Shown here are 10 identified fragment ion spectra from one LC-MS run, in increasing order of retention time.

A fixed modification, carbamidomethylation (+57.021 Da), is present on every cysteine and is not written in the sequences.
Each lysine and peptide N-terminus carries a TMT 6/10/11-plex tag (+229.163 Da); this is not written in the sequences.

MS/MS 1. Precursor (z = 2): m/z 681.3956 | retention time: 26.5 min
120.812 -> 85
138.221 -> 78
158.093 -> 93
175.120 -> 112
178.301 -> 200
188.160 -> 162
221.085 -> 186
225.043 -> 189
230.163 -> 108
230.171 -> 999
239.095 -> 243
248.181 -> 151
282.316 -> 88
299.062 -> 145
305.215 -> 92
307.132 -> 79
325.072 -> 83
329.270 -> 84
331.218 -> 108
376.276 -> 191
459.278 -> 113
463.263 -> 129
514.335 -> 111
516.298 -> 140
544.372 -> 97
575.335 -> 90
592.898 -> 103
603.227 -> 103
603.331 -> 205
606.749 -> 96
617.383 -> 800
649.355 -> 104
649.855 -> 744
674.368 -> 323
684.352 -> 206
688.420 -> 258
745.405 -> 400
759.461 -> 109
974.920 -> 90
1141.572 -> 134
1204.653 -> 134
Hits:
1. TQGSAAPGSK (0.99)
Share of listed intensity explained: 47%
Backbone bonds with an ion: 7 of 9
Fragment matches: 230.171 = intact tag | 331.218 = b1 | 376.276 = y1 | 459.278 = b2 | 516.298 = b3 | 575.335 = a4 | 603.331 = b4 | 617.383 = y4 | 674.368 = b5 | 688.420 = y5 | 745.405 = b6 | 759.461 = y6

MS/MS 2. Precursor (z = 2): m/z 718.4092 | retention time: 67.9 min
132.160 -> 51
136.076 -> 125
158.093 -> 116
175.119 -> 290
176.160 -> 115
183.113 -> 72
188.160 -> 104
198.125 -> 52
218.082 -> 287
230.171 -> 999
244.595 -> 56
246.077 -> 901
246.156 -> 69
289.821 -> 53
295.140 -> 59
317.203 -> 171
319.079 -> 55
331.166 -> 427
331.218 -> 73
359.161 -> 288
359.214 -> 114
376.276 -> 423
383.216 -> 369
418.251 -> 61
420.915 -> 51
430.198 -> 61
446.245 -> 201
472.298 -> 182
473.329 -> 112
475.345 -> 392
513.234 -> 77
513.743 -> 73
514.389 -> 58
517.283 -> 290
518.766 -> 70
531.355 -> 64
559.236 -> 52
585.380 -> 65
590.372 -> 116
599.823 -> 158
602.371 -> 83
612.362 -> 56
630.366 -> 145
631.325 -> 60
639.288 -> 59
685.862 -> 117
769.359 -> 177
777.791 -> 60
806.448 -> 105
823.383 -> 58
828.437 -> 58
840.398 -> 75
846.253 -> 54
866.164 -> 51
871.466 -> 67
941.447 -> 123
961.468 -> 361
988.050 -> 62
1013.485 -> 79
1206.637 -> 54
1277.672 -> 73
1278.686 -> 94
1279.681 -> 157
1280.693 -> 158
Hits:
1. SEALSEDVK (0.99)
Share of listed intensity explained: 36%
Backbone bonds with an ion: 7 of 8
Fragment matches: 230.171 = intact tag | 317.203 = b1 | 376.276 = y1 | 418.251 = a2 | 446.245 = b2 | 475.345 = y2 | 517.283 = b3 | 590.372 = y3 | 602.371 = a4 | 612.362 = b4-18 | 630.366 = b4 | 806.448 = y5 | 828.437 = b6-18 | 961.468 = b7

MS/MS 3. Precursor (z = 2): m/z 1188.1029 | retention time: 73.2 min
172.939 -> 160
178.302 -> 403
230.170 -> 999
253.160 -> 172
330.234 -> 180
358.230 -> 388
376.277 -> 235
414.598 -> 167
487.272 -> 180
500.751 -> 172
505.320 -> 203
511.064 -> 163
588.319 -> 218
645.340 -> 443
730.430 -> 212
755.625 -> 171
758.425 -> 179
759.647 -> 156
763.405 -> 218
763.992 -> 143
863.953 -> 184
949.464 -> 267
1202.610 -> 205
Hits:
1. QETGITEGQGPVGEEEEK (0.99)
Share of listed intensity explained: 67%
Backbone bonds with an ion: 10 of 17
Fragment matches: 230.170 = intact tag | 330.234 = a1 | 358.230 = b1 | 376.277 = y1 | 487.272 = b2 | 505.320 = y2 | 588.319 = b3 | 645.340 = b4 | 730.430 = a5 | 758.425 = b5 | 763.405 = y4 | 949.464 = y6 | 1202.610 = y9

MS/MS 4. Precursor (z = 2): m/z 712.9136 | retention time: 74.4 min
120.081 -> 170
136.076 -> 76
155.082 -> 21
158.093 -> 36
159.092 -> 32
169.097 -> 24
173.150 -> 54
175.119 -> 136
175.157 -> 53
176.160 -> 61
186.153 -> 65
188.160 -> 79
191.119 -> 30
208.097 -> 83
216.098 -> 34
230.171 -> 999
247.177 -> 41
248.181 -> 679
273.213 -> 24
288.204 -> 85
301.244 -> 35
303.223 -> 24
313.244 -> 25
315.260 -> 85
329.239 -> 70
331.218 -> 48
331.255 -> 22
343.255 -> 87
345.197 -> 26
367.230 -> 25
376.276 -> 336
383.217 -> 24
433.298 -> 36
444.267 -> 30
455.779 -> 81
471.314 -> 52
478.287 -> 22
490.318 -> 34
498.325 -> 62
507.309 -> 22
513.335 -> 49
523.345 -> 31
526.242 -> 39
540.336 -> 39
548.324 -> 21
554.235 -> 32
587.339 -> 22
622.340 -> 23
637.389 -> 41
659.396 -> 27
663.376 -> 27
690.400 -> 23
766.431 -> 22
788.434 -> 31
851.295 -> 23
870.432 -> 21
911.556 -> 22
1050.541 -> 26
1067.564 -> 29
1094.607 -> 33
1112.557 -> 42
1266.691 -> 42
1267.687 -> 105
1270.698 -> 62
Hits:
1. LQSTEFNK (0.98)
Share of listed intensity explained: 40%
Backbone bonds with an ion: 6 of 7
Fragment matches: 120.081 = imm. F | 230.171 = intact tag | 315.260 = a1 | 343.255 = b1 | 376.276 = y1 | 471.314 = b2 | 490.318 = y2 | 540.336 = b3-18 | 637.389 = y3 | 659.396 = b4 | 766.431 = y4 | 788.434 = b5

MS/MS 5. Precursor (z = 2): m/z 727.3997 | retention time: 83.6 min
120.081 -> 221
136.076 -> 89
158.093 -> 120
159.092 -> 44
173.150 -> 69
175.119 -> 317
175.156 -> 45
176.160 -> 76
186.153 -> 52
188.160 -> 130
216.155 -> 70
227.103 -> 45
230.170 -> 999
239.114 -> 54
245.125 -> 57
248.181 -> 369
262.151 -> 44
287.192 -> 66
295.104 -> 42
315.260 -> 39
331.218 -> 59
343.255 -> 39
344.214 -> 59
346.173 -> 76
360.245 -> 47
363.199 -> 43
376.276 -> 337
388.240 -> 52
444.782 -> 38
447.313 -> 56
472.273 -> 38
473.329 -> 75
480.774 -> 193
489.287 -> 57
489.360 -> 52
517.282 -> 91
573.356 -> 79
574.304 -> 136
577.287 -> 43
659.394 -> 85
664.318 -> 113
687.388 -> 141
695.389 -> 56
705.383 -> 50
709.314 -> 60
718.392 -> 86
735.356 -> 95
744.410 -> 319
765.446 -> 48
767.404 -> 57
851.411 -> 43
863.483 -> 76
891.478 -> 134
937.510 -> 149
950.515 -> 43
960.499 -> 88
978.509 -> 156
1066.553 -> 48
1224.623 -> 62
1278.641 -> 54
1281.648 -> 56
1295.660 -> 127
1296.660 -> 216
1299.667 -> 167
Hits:
1. GTEGLGFSITSR (0.99)
Share of listed intensity explained: 53%
Backbone bonds with an ion: 11 of 11
Fragment matches: 120.081 = imm. F | 158.093 = y1-17 | 175.119 = y1 | 230.170 = intact tag | 245.125 = y2-17 | 262.151 = y2 | 287.192 = b1 | 346.173 = y3-17 | 360.245 = a2 | 363.199 = y3 | 388.240 = b2 | 489.287 = a3 | 517.282 = b3 | 574.304 = b4 | 659.394 = a5 | 687.388 = b5 | 718.392 = p-18(2+) | 744.410 = b6 | 767.404 = y7 | 863.483 = a7 | 891.478 = b7 | 937.510 = y9 | 950.515 = a8 | 960.499 = b8-18 | 978.509 = b8 | 1066.553 = y10

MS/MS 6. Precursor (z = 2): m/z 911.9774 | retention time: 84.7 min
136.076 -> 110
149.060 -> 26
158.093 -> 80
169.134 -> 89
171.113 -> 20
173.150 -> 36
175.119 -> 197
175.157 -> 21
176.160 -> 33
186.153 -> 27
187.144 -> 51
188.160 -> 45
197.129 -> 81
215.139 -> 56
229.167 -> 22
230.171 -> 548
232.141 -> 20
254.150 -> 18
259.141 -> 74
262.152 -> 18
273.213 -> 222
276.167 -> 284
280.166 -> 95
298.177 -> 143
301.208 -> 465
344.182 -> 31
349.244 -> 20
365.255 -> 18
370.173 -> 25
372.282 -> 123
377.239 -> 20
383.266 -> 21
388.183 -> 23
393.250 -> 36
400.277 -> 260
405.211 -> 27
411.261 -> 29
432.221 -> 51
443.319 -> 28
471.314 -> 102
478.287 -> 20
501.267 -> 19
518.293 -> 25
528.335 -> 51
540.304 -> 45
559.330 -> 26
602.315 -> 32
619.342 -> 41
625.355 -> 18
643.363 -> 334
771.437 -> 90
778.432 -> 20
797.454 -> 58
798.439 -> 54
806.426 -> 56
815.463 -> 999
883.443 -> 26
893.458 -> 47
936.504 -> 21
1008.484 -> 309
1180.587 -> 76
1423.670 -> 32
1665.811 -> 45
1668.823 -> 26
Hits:
1. AVAGDYSDPVTLETR (0.99)
Share of listed intensity explained: 88%
Backbone bonds with an ion: 13 of 14
Fragment matches: 136.076 = imm. Y | 158.093 = y1-17 | 169.134 = internal PV-28 | 171.113 = internal VA | 175.119 = y1 | 187.144 = internal TL-28 | 197.129 = internal PV | 215.139 = internal TL | 230.171 = intact tag | 259.141 = y2-17 | 273.213 = a1 | 276.167 = y2 | 280.166 = internal PVT-18 | 298.177 = internal PVT | 301.208 = b1 | 344.182 = internal TLE | 372.282 = a2 | 388.183 = y3-17 | 400.277 = b2 | 405.211 = y3 | 411.261 = internal PVTL | 443.319 = a3 | 471.314 = b3 | 501.267 = y4-17 | 518.293 = y4 | 528.335 = b4 | 540.304 = internal PVTLE | 602.315 = y5-17 | 619.342 = y5 | 625.355 = b5-18 | 643.363 = b5 | 778.432 = a6 | 797.454 = y7-18 | 798.439 = y7-17 | 806.426 = b6 | 815.463 = y7 | 893.458 = b7 | 1008.484 = b8 | 1180.587 = y10 | 1423.670 = y13

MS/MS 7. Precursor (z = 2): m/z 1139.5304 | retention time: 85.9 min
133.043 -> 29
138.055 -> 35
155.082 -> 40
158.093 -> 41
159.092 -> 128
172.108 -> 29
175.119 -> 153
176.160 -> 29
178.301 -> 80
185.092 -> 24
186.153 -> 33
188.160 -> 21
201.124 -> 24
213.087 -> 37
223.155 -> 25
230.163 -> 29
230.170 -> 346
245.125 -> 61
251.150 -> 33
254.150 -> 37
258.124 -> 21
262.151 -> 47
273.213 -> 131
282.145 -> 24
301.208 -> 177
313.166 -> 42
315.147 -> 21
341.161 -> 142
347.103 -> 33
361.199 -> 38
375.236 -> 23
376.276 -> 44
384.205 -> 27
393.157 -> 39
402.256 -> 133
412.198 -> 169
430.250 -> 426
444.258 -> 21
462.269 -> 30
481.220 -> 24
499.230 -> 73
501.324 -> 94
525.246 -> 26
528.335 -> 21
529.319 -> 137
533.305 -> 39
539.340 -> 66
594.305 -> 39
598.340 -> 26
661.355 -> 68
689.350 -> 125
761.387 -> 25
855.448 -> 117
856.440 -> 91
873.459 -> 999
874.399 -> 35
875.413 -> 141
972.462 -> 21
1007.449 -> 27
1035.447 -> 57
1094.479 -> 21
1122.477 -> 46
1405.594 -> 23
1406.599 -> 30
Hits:
1. AEVCADCSAPDPGWASISR (0.99)
Share of listed intensity explained: 84%
Backbone bonds with an ion: 13 of 18
Fragment matches: 133.043 = imm. C(cam) | 155.082 = internal PG | 158.093 = y1-17 | 159.092 = imm. W | 175.119 = y1 | 185.092 = internal PD-28 | 201.124 = internal SI | 213.087 = internal PD | 230.170 = intact tag | 245.125 = y2-17 | 258.124 = internal WA | 262.151 = y2 | 273.213 = a1 | 301.208 = b1 | 315.147 = internal GWA | 341.161 = internal PGW | 347.103 = internal CAD | 375.236 = y3 | 402.256 = a2 | 412.198 = internal PGWA | 430.250 = b2 | 444.258 = y4-18 | 462.269 = y4 | 499.230 = internal PGWAS | 501.324 = a3 | 529.319 = b3 | 533.305 = y5 | 661.355 = a4 | 689.350 = b4 | 855.448 = y8-18 | 856.440 = y8-17 | 873.459 = y8 | 875.413 = b6 | 1007.449 = a7 | 1035.447 = b7 | 1094.479 = a8 | 1122.477 = b8 | 1405.594 = b11 | 1406.599 = b11 M+1

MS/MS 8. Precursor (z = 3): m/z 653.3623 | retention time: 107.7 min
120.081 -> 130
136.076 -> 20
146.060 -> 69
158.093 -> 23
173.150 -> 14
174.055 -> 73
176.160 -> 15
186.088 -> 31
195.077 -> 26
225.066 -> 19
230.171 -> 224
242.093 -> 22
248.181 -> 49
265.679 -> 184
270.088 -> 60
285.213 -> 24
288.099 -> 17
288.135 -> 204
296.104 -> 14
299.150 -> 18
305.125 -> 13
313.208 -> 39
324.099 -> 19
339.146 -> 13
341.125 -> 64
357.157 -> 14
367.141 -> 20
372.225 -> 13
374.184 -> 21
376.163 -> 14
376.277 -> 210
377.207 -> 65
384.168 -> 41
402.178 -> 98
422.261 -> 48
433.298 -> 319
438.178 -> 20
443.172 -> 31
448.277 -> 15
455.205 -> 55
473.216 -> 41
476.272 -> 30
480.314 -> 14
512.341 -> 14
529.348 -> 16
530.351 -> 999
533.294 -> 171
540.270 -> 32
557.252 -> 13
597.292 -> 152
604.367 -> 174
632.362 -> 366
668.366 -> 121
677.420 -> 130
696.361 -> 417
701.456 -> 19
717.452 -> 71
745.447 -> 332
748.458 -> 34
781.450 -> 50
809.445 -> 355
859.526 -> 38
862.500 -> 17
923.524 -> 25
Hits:
1. HGSANINDRSMLGK (0.90)
Share of listed intensity explained: 31%
Backbone bonds with an ion: 5 of 13
Fragment matches: 230.171 = intact tag | 376.277 = y1 | 433.298 = y2 | 529.348 = y3-17 | 668.366 = a5 | 677.420 = y4 | 696.361 = b5 | 781.450 = a6 | 809.445 = b6
Apparently also in the isolation window: M(ox)YGVLPWNAFPGK [z=3] - 530.351 = y3 | 540.270 = b2 | 597.292 = b3 | 748.458 = y5 | 862.500 = y6

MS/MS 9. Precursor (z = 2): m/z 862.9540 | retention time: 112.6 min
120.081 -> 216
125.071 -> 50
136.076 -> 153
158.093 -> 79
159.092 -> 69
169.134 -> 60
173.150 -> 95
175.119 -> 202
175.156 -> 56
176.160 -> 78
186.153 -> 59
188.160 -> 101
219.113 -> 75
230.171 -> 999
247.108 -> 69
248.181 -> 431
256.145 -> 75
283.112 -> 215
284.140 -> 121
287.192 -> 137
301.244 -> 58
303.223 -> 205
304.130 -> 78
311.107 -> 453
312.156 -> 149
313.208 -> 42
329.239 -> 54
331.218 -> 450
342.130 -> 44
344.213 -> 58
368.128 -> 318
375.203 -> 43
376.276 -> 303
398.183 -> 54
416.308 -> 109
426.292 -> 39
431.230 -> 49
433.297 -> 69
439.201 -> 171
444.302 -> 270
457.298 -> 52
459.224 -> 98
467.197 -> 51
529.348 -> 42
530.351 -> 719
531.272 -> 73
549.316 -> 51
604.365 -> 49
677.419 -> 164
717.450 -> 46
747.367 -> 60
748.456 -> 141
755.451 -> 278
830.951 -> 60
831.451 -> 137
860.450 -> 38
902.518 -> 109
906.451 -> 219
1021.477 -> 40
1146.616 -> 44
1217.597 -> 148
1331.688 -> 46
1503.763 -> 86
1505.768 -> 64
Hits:
1. TLPVDFVECLM(ox)R (0.90)
Share of listed intensity explained: 41%
Backbone bonds with an ion: 5 of 11
Fragment matches: 120.081 = imm. F | 158.093 = y1-17 | 175.119 = y1 | 230.171 = intact tag | 303.223 = a1 | 312.156 = internal PVD | 331.218 = b1 | 416.308 = a2 | 426.292 = b2-18 | 444.302 = b2 | 459.224 = internal PVDF | 531.272 = y4-64 | 755.451 = b5 | 830.951 = p-64(2+) | 902.518 = b6 | 906.451 = y7-64 | 1021.477 = y8-64 | 1217.597 = y10-64

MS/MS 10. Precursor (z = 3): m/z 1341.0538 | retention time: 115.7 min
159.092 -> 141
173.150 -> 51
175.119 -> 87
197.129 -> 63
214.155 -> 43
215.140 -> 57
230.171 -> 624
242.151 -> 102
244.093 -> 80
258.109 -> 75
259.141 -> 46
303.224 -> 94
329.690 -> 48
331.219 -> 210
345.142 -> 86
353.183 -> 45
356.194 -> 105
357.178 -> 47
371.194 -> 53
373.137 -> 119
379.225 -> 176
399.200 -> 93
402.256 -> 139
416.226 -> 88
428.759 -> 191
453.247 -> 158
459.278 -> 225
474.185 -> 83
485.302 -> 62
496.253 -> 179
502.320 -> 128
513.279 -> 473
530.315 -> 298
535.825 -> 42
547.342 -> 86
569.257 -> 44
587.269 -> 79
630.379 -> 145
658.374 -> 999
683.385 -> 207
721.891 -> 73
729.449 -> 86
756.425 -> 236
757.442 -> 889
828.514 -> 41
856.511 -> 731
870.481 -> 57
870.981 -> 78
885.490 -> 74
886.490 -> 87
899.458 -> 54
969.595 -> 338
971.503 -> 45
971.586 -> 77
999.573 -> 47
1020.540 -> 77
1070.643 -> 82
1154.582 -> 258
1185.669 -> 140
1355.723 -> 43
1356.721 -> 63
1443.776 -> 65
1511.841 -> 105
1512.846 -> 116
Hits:
1. TAGAQVVLTDQELQLWPSDLDKPSASEGLPPGSR (0.99)
Share of listed intensity explained: 84%
Backbone bonds with an ion: 19 of 33
Fragment matches: 159.092 = imm. W | 175.119 = y1 | 197.129 = internal LT-18 | 214.155 = internal LQ-28 | 215.140 = internal LT | 230.171 = intact tag | 242.151 = internal LQ | 244.093 = internal DQ | 258.109 = internal QE | 303.224 = a1 | 331.219 = b1 | 345.142 = internal TDQ | 353.183 = internal QEL-18 | 356.194 = internal GAQV | 371.194 = internal QEL | 373.137 = internal DQE | 399.200 = y4-17 | 402.256 = b2 | 416.226 = y4 | 459.278 = b3 | 474.185 = internal TDQE | 496.253 = y5-17 | 502.320 = a4 | 513.279 = y5 | 530.315 = b4 | 630.379 = a5 | 658.374 = b5 | 683.385 = y7 | 729.449 = a6 | 756.425 = y13(2+) | 757.442 = b6 | 828.514 = a7 | 856.511 = b7 | 870.481 = y15(2+) | 870.981 = y15(2+) M+1 | 885.490 = internal PSDLDK | 899.458 = y9 | 969.595 = b8 | 971.503 = y17(2+) | 1070.643 = b9 | 1154.582 = y12 | 1185.669 = b10 | 1511.841 = y13 | 1512.846 = y13 M+1

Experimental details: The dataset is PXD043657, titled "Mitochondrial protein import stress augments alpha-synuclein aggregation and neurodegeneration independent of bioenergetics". This one is from Mus musculus. Sample details: material: spinal cord, Triton X-100 insoluble fraction; extract: 0.5% Triton X-100 insoluble fraction. The protein sample was treated with trypsin for digestion. Spectrometer: Orbitrap Fusion Lumos.